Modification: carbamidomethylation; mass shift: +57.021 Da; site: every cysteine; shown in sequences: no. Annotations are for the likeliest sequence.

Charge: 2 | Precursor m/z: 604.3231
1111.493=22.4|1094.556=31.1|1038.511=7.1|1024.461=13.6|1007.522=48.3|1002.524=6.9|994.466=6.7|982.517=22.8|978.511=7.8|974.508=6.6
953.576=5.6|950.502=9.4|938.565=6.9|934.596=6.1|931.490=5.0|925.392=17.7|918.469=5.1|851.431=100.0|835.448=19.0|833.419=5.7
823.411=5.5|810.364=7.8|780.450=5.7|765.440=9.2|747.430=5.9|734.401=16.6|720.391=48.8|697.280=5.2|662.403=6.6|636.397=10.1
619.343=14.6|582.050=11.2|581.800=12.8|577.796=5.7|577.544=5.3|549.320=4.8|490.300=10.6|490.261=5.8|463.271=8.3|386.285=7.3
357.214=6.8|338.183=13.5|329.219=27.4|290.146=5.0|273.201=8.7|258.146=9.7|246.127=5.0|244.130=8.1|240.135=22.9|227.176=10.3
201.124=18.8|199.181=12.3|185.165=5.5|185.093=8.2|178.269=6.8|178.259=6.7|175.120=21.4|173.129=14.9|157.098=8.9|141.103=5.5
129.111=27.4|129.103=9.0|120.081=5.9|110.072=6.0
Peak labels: 175.120 y(1)+, 490.300 y(4)+, 619.343 y(5)+, 720.391 y(6)+, 851.431 y(7)+, 950.502 y(8)+, 1007.522 y(9)+, 1094.556 y(10)+, 201.124 b(2)+, 258.146 b(3)+, 357.214 b(4)+, 833.419 y(7)-H2O+, 240.135 b(3)-H2O+, 173.129 a(2)+, 329.219 a(4)+, 129.103 internal GV-CO, 157.098 internal GV, 244.130 internal SGV
Candidate: LSGVMTETTIR
Confidence: 99%
Theoretical neutral mass: 1206.6278 Da
Backbone bonds with an ion: 8 of 10
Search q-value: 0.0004
Protein match: GTPase HflX (hflX, Q2K8U5)
Measured neutral mass: 1206.632 Da

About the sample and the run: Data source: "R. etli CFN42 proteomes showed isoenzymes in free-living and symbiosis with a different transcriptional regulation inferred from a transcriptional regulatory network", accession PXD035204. Source organism: Rhizobium etli CFN 42. Comparative proteomics of Rhizobium etli CFN42 grown free-living for 6 h in ammonium-succinate minimal medium versus bacteroids isolated from Phaseolus vulgaris nodules at 18 days post-inoculation. Protein profiles were used to identify condition-specific isoenzymes and to infer transcriptional regulatory networks for each state. Experimental condition: strain: CFN42; material: free-living cells; setting: free-living culture; time: 6 h growth; medium: minimal medium with ammonium chloride and succinate. Proteolysis was carried out with trypsin. Run on LTQ, fragmented with HCD.